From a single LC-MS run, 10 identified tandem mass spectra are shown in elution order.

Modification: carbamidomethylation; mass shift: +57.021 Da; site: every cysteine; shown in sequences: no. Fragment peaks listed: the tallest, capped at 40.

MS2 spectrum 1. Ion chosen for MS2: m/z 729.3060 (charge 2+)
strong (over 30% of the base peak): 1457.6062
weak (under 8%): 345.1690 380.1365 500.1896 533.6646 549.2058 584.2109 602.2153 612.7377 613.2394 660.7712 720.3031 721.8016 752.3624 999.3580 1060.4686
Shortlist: {"HMEDGHYEPQSK": "90%"}
Share of listed intensity explained: 89% | Bond coverage: 4 of 11 | From protein: Ribonuclease R (rnr, B2UQL2) | Species: Akkermansia muciniphila | Residues the ladder does not order: M2-E3, D4-E8, P9-Q10, S11-K12
Peaks accounted for: 1060.4686 y9+ | 660.7712 y11++ | 999.3580 b8+ | 500.1896 b8++ | 612.7377 b10++ | 380.1365 b3-H2O+ | 720.3031 p-H2O++ | 1457.6062 p+

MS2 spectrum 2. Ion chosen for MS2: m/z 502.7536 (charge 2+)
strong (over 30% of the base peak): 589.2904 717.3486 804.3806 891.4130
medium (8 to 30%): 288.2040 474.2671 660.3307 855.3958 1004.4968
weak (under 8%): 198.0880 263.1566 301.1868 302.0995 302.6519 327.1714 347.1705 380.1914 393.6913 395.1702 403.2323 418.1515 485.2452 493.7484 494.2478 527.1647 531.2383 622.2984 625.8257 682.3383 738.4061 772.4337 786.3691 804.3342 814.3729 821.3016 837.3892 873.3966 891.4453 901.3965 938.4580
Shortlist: {"LSSGADADIR": "99%"}
Share of listed intensity explained: 81% | Bond coverage: 8 of 9 | From protein: Lipopolysaccharide-assembly (Amuc_0609, B2UPG9) | Species: Akkermansia muciniphila | Residues the ladder does not order: I9-R10
Peaks accounted for: 288.2040 y2+ | 403.2323 y3+ | 474.2671 y4+ | 589.2904 y5+ | 660.3307 y6+ | 717.3486 y7+ | 804.3806 y8+ | 891.4130 y9+ | 531.2383 b6+ | 786.3691 y8-H2O+ | 393.6913 y8-H2O++ | 873.3966 y9-H2O+ | 493.7484 p-H2O++ | 1004.4968 p+ | 302.0995 int. DAD | 494.2478 p-H2O++ 13C

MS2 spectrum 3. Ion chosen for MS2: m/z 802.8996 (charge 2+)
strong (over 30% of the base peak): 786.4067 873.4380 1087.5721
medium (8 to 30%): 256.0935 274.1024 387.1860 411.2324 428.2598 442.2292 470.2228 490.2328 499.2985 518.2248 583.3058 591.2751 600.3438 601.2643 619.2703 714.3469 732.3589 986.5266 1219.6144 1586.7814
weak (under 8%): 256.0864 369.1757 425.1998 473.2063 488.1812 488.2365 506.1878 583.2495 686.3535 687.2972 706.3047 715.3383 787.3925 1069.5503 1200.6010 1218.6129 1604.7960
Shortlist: {"GSEIMTISGETAPGVR": "99%"}
Share of listed intensity explained: 78% | Bond coverage: 9 of 15 | From protein: Major facilitator superfamily MFS_1 (Amuc_1424, B2UKX3) | Species: Akkermansia muciniphila | Residues the ladder does not order: G1-E3, G9-E10, P13-R16
Peaks accounted for: 428.2598 y4+ | 499.2985 y5+ | 600.3438 y6+ | 786.4067 y8+ | 873.4380 y9+ | 986.5266 y10+ | 1087.5721 y11+ | 1218.6129 y12+ | 274.1024 b3+ | 387.1860 b4+ | 518.2248 b5+ | 619.2703 b6+ | 732.3589 b7+ | 411.2324 y4-NH3+ | 1069.5503 y11-H2O+ | 1200.6010 y12-H2O+ | 256.0935 b3-H2O+ | 369.1757 b4-H2O+ | 601.2643 b6-H2O+ | 714.3469 b7-H2O+ | 490.2328 a5+ | 591.2751 a6+ | 1604.7960 p+

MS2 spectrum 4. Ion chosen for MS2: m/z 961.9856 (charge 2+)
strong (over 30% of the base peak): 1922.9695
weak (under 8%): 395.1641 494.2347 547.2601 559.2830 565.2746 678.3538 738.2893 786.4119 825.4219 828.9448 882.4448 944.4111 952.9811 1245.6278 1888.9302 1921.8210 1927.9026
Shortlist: {"EHGAVAIFGPGTNIPEASR": "99%"}
Share of listed intensity explained: 90% | Bond coverage: 9 of 18 | From protein: methylmalonyl-CoA mutase (Amuc_1983, B2UNS8) | Species: Akkermansia muciniphila | Residues the ladder does not order: E1-H2, G3-A4, P10-T12, N13-I14, P15-R19
Peaks accounted for: 559.2830 y5+ | 786.4119 y7+ | 1245.6278 y12+ | 828.9448 y17++ | 395.1641 b4+ | 494.2347 b5+ | 565.2746 b6+ | 678.3538 b7+ | 825.4219 b8+ | 882.4448 b9+ | 547.2601 b6-H2O+ | 952.9811 p-H2O++ | 1922.9695 p+

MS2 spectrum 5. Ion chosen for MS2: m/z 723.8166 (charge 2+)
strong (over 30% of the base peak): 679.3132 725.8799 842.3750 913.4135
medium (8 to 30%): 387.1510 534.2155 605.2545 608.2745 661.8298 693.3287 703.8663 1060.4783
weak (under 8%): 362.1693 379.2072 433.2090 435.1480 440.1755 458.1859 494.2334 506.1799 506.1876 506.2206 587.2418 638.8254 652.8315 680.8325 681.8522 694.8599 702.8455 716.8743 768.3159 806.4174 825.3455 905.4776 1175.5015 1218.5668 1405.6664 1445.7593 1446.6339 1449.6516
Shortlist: {"GDVDFAYANDFGR": "99%"}
Share of listed intensity explained: 48% | Bond coverage: 8 of 12 | From protein: Twitching motility protein (Amuc_0165, B2ULW5) | Species: Akkermansia muciniphila | Residues the ladder does not order: G1-V3, F11-R13
Peaks accounted for: 379.2072 y3+ | 494.2334 y4+ | 608.2745 y5+ | 679.3132 y6+ | 842.3750 y7+ | 913.4135 y8+ | 1060.4783 y9+ | 1175.5015 y10+ | 387.1510 b4+ | 534.2155 b5+ | 605.2545 b6+ | 768.3159 b7+ | 825.3455 y7-NH3+ | 587.2418 b6-H2O+ | 506.2206 a5+ | 362.1693 int. VDF | 433.2090 int. VDFA

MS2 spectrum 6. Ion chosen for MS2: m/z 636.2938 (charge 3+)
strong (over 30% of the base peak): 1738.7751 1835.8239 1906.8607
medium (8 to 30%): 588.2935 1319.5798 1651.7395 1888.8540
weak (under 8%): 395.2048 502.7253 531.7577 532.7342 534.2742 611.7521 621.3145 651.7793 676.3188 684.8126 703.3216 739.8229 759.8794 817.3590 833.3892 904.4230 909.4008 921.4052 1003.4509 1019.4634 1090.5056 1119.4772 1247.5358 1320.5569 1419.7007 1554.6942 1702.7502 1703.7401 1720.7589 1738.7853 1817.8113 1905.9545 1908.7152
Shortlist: {"APSPWHIDWNDPADASK": "99%"}
Share of listed intensity explained: 75% | Bond coverage: 11 of 16 | From protein: Peptidase M16 domain protein (Amuc_0576, B2UPD6) | Species: Akkermansia muciniphila | Residues the ladder does not order: P12-K17
Peaks accounted for: 588.2935 y6+ | 703.3216 y7+ | 817.3590 y8+ | 1003.4509 y9+ | 684.8126 y12++ | 1554.6942 y13+ | 1651.7395 y14+ | 1738.7853 y15+ | 1835.8239 y16+ | 676.3188 b6+ | 395.2048 b7++ | 904.4230 b8+ | 1090.5056 b9+ | 1319.5798 b11+ | 1720.7589 y15-H2O+ | 1817.8113 y16-H2O+ | 909.4008 y16-H2O++ | 651.7793 b11-NH3++ | 1906.8607 p+

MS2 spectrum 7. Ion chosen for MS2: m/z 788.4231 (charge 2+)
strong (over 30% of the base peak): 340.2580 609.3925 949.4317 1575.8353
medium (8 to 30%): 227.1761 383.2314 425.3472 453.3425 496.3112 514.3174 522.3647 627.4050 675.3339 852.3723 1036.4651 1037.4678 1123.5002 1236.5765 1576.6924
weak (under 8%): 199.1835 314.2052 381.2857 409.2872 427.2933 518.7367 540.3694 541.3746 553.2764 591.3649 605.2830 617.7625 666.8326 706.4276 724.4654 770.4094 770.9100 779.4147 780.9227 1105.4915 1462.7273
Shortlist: {"LILLSSPPSDYGSAR": "99%"}
Share of listed intensity explained: 80% | Bond coverage: 8 of 14 | From protein: Uncharacterized protein (Amuc_0940, B2UQN7) | Species: Akkermansia muciniphila | Residues the ladder does not order: P8-D10, Y11-R15
Peaks accounted for: 553.2764 y5+ | 852.3723 y8+ | 949.4317 y9+ | 1036.4651 y10+ | 518.7367 y10++ | 1123.5002 y11+ | 1236.5765 y12+ | 675.3339 y13++ | 1462.7273 y14+ | 227.1761 b2+ | 340.2580 b3+ | 453.3425 b4+ | 540.3694 b5+ | 627.4050 b6+ | 724.4654 b7+ | 1105.4915 y11-H2O+ | 666.8326 y13-NH3++ | 522.3647 b5-H2O+ | 609.3925 b6-H2O+ | 199.1835 a2+ | 425.3472 a4+ | 779.4147 p-H2O++ | 1575.8353 p+ | 314.2052 int. LLS

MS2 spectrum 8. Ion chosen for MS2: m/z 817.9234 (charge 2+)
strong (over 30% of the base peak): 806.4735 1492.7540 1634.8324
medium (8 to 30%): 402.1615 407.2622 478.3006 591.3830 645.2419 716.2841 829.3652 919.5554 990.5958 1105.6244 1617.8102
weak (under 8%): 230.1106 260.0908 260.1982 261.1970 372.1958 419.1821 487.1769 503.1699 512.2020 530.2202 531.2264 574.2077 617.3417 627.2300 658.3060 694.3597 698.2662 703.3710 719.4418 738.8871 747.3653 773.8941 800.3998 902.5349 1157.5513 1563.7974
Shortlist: {"AASGDQDALSQLAFIK": "99%"}
Share of listed intensity explained: 84% | Bond coverage: 13 of 15 | From protein: Sel1 domain protein repeat-containing protein (Amuc_2163, B2UPU2) | Species: Akkermansia muciniphila | Residues the ladder does not order: G4-D5, I15-K16
Peaks accounted for: 260.1982 y2+ | 407.2622 y3+ | 478.3006 y4+ | 591.3830 y5+ | 719.4418 y6+ | 806.4735 y7+ | 919.5554 y8+ | 990.5958 y9+ | 1105.6244 y10+ | 617.3417 y11++ | 703.3710 y13++ | 1492.7540 y14+ | 1563.7974 y15+ | 230.1106 b3+ | 402.1615 b5+ | 530.2202 b6+ | 645.2419 b7+ | 716.2841 b8+ | 829.3652 b9+ | 1157.5513 b12+ | 902.5349 y8-NH3+ | 694.3597 y13-H2O++ | 773.8941 y15-NH3++ | 512.2020 b6-H2O+ | 627.2300 b7-H2O+ | 698.2662 b8-H2O+ | 1634.8324 p+

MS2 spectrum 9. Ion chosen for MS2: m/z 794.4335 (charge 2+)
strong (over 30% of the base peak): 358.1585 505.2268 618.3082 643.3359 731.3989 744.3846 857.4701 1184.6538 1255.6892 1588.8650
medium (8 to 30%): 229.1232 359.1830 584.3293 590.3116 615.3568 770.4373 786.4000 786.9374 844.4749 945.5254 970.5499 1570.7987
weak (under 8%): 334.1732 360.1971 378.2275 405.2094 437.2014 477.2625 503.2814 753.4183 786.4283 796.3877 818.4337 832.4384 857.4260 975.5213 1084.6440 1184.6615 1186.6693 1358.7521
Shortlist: {"DLEFLLLTPAEQAK": "90%"}
Share of listed intensity explained: 60% | Bond coverage: 6 of 13 | From protein: Uncharacterized protein (Amuc_0495, B2UNW3) | Species: Akkermansia muciniphila | Residues the ladder does not order: D1-E3, P9-K14
Peaks accounted for: 643.3359 y6+ | 744.3846 y7+ | 857.4701 y8+ | 970.5499 y9+ | 358.1585 b3+ | 505.2268 b4+ | 618.3082 b5+ | 731.3989 b6+ | 844.4749 b7+ | 945.5254 b8+ | 477.2625 y9-NH3++ | 590.3116 a5+ | 503.2814 int. LEFL

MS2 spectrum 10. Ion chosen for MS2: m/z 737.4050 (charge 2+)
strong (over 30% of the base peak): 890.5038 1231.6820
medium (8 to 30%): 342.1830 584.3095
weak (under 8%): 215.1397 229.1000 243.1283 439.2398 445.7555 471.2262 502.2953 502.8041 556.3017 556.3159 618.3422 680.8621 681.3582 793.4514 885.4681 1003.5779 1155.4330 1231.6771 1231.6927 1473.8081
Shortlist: {"LEPMLPGLSTLFR": "90%"}
Share of listed intensity explained: 94% | Bond coverage: 5 of 12 | From protein: Uncharacterized protein (Amuc_0364, B2UMZ7) | Species: Akkermansia muciniphila | Residues the ladder does not order: P3-M4, G7-R13
Peaks accounted for: 793.4514 y7+ | 890.5038 y8+ | 445.7555 y8++ | 1003.5779 y9+ | 502.2953 y9++ | 1231.6820 y11+ | 680.8621 y12++ | 243.1283 b2+ | 471.2262 b4+ | 584.3095 b5+ | 681.3582 b6+ | 215.1397 a2+ | 556.3159 a5+ | 1473.8081 p+ | 229.1000 int. PM | 342.1830 int. PML

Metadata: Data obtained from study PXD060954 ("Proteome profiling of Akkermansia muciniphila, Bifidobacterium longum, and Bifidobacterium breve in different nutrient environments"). Sample species: Akkermansia muciniphila ATCC BAA-835. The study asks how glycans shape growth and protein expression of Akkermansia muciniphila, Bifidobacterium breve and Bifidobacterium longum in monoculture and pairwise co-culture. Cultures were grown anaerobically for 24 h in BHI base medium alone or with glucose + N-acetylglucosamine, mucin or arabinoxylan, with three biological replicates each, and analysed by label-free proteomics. Cell pellets lysed in 8 M urea, reduced, FASP alkylation and trypsin digestion, C18 ZipTip desalting; nanoElute C18 (25 cm Aurora) separation on a timsTOF Pro in positive DDA-PASEF mode; spectral counting (NSAF) quantification. Conditions of this sample: strain: ATCC BAA-835; treatment: monoculture; medium: BHI base medium; material: cell pellet; time: 24 h. The peptides come from proteins digested with trypsin. What were the spectra measured on? timsTOF Pro.